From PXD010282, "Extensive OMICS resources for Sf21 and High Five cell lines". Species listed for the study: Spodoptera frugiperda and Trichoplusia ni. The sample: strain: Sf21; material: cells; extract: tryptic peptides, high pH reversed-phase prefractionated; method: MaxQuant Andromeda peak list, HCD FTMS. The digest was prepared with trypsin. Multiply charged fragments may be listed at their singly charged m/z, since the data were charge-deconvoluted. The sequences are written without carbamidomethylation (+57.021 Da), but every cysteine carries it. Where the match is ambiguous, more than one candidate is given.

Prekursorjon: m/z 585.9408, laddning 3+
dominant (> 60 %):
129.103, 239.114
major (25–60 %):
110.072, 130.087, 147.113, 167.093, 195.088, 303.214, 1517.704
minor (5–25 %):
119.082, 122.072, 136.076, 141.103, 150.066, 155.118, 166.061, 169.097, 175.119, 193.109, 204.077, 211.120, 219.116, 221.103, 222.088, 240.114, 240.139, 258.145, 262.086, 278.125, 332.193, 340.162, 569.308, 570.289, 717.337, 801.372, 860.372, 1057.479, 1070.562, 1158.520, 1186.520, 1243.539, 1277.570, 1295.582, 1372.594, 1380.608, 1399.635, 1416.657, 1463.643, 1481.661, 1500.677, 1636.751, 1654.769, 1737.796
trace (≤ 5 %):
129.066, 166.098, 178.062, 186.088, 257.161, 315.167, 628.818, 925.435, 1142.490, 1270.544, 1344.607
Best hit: THTCGELRPENEGQK (confident, 99%)
Modifications: only the fixed ones
Calculated mass: 1754.8006 Da
Explained intensity: 59%
Source protein: Aspartate--tRNA ligase, mitochondrial (LOC118261871, A0A9R0EDS7)
Measured neutral mass: 1754.801 Da
Residues the ladder does not order: G5-E6, L7-R8, P9-N11, G13-Q14
Peak identities:
m/z 239.11: b2
m/z 129.10: y1-18
m/z 1517.70: y13
m/z 110.07: immonium H
m/z 147.11: y1
m/z 130.09: y1-17
m/z 1636.75: y14-18
m/z 1416.66: y12
m/z 1500.68: y13-17
m/z 1070.56: y9
m/z 332.19: y3
m/z 211.12: a2
m/z 801.37: y7
m/z 258.15: y2-17
m/z 1654.77: y14
m/z 1399.64: y12-17
m/z 221.10: b2-18
m/z 340.16: b3
m/z 262.09: internal-TC
m/z 1277.57: b11-18
m/z 1295.58: b11
m/z 1463.64: b13-18
m/z 315.17: y3-17
m/z 257.16: y2-18
m/z 628.82: y11^2+
m/z 186.09: internal-GQ